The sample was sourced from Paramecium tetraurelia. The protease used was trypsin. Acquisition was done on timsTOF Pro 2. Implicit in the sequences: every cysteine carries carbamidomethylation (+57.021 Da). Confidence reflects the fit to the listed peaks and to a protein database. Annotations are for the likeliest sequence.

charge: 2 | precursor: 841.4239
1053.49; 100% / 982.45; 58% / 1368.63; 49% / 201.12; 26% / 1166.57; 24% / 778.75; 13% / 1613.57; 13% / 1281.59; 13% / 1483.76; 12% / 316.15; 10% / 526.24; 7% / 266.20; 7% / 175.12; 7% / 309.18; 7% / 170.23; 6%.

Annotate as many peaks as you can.
mz,ion
175.12,y1
982.45,y8
1053.49,y9
1166.57,y10
1368.63,y12
201.12,b2
316.15,internal-ISD

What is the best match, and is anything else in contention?
VTISDIATNEQTYAR, 99%

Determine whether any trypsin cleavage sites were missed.
No site was missed.

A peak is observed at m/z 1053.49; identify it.
The ion y9 accounts for m/z 1053.49: the last 9 residues (ATNEQTYAR), charge 1+.